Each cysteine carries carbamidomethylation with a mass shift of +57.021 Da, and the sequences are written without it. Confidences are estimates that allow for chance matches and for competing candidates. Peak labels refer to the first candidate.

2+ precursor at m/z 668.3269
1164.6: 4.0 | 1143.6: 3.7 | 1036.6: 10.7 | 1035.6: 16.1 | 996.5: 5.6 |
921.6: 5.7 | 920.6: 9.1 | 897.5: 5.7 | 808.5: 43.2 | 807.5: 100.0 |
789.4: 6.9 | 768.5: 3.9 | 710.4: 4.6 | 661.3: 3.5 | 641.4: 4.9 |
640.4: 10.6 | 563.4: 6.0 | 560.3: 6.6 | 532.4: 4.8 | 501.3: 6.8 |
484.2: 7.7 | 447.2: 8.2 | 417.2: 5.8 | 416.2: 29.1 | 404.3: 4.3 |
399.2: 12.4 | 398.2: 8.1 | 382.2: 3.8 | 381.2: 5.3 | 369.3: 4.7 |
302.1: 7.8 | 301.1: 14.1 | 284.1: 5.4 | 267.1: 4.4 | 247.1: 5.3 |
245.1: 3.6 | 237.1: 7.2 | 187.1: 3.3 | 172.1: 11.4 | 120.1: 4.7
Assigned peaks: y7 (807.5); y7 M+1 (808.5); b4 (416.2); y9 (1035.6); b3 (301.1); b4-17 (399.2); b2 (172.1); y9 M+1 (1036.6); y8 (920.6); b4-18 (398.2); y7-18 (789.4); a5 (501.3); y5 (563.4); b4 M+1 (417.2); y8 M+1 (921.6); b3-17 (284.1); imm. F (120.1); y6 (710.4); y7(2+) (404.3); y10 (1164.6)
Sequence: NGEDIPFSDLTK
Confidence: 0.99
Mods: none
Elemental formula: C58H90N14O22
Monoisotopic mass: 1334.6354 Da
Error: +2.9 ppm
Backbone bonds with an ion: 6 of 11
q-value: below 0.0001
Taxon: Nitrosopumilus maritimus
Order not shown by the fragments: N1-G2, S8-K12

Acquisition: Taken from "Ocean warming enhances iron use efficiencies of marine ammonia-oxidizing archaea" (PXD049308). Sample organism: Nitrosopumilus maritimus SCM1. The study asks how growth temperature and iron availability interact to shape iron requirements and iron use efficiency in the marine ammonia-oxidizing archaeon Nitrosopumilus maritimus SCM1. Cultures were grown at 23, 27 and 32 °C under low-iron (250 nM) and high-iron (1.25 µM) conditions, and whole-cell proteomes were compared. Sample conditions: strain: SCM1; material: whole cells; medium: trace metal clean medium with 1 mM ammonia. Proteins were digested with trypsin. The instrument used was Orbitrap Fusion. MS2 resolution: low (0.5 m/z tolerance).